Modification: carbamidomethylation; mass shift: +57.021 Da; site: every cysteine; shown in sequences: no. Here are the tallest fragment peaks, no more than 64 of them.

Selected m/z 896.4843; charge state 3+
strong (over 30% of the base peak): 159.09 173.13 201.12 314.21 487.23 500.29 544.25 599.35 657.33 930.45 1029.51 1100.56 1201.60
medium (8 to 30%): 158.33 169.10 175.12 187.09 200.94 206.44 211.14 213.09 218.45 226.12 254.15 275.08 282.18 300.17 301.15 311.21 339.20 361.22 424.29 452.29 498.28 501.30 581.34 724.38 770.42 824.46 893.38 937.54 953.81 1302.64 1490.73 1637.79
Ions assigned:
  301.15 y3 +D(-h2o)GK
  487.23 y4 +W
  544.25 y5 +G
  657.33 y6 +L
  770.42 y7 +L
  930.45 y8 +C
  1029.51 y9 +V
  1100.56 y10 +A
  1201.60 y11 +T
  1302.64 y12 +T
  1490.73 y14 +ST
  1637.79 y15 +F
  201.12 b2 +SL
  314.21 b3 +L
  500.29 b4 +W
  599.35 b5 +V
  824.46 b8 +GPA
  937.54 b9 +L
  581.34 b5-H2O
  173.13 a2
  169.10 int PA
  226.12 int GPA
  254.15 int VGP
  282.18 int PAL
  300.17 int LW
  339.20 int GPAL
  159.09 immonium W
Candidate: SLLWVGPALLFSTTTAVCLLGWD(-h2o)GK
Confidence: very likely, 85%
Runners-up: something unlisted [long shot, 15%]
Mods: dehydration on D23
Precursor error: +4.4 ppm
Share of listed intensity explained: 81%
Bond coverage: 18 of 24
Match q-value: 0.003

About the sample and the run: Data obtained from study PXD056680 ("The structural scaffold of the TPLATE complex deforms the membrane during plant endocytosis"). Source organism: Arabidopsis thaliana. Proteolysis was carried out with trypsin.